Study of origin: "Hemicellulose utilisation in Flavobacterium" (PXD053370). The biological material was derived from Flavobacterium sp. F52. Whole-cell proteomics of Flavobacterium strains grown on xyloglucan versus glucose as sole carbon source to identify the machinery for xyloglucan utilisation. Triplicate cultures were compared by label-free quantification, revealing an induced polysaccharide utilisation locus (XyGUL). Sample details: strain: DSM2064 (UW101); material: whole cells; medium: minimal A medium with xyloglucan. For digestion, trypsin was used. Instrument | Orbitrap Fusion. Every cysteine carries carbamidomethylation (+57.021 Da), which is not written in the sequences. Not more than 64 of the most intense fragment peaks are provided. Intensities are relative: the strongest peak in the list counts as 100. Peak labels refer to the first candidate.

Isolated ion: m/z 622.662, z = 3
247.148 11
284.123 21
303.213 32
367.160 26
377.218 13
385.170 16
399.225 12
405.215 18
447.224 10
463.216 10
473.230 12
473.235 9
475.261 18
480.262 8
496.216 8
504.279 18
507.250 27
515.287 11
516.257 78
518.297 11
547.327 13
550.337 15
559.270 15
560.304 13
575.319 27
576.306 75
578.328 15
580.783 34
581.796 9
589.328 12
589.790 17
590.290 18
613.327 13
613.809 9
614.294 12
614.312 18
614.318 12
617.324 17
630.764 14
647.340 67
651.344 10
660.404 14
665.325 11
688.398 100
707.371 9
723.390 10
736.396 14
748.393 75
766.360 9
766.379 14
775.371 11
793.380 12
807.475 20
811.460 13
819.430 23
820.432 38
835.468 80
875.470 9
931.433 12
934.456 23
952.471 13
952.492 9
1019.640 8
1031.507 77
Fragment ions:
mz,ion
284.123,internal-PDA
303.213,y2
377.218,a3
385.170,internal-PDAT
405.215,b3
447.224,internal-EFVA
473.235,internal-LFPD
475.261,y4
504.279,b4
507.250,y10-H2O++
516.257,y10++
575.319,b5
576.306,y5
580.783,y11-H2O++
589.790,y11++
590.290,y11++ 13C
647.340,y6
660.404,a6
688.398,b6
748.393,y7
807.475,a7
819.430,y8
835.468,b7
934.456,y9
1031.507,y10
Matches: {"KEFVALFPDATATGDKR": "very high, 99%"}
Mods: none
Monoisotopic mass: 1864.9683 Da
Matched intensity: 65%
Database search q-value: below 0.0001
Source protein: Starch-binding associating with outer membrane (SAMN02927916_0525, A0ABY0L941)
Position in protein: 348-364
Observed mass: 1864.964 Da
Residues whose order the peaks leave open: K1-F3, G14-D15, K16-R17